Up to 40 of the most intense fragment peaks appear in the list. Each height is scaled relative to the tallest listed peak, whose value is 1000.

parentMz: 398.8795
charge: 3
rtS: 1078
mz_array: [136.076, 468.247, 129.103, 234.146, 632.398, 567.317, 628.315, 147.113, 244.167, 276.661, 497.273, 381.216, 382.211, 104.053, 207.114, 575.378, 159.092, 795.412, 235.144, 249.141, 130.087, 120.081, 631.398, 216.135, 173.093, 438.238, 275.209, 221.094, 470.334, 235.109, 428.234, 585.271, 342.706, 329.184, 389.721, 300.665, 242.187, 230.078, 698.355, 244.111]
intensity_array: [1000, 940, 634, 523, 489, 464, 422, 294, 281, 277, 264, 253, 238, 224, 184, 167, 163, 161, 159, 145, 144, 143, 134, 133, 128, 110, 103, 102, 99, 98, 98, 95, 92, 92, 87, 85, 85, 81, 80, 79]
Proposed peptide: AEKAPMVSFSK [confident, 99%]
Molecular formula: C53H87N13O16S
Calculated mass: 1193.6114 Da
Error: +4.4 ppm
Share of listed intensity explained: 61%
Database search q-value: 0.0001
Observed mass: 1193.617 Da
Residues the ladder does not order: A1-K3
Explained peaks: 104.053 (M immonium), 120.081 (F immonium), 129.103 (y1-H2O+), 130.087 (y1-NH3+), 147.113 (y1+), 173.093 (a2+), 207.114 (int(SF-CO)), 216.135 (y2-H2O+), 234.146 (y2+), 235.109 (int(SF)), 249.141 (b5++), 329.184 (b3+), 381.216 (y3+), 382.211 (b4-H2O+), 428.234 (int(KAPM)), 468.247 (y4+), 497.273 (b5+), 567.317 (y5+), 628.315 (b6+), 698.355 (y6+), 795.412 (y7+)

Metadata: The sample was obtained from Desulfofundulus sp. TPOSR. Recorded for this sample: strain: TPOSR (DSM 110707); genome: GCF_011393055.1; material: cells; treatment: lactate (20 mM) as electron donor; time: mid-exponential phase. The digestion used trypsin. Instrument = Orbitrap Exploris 480; fragmentation = HCD.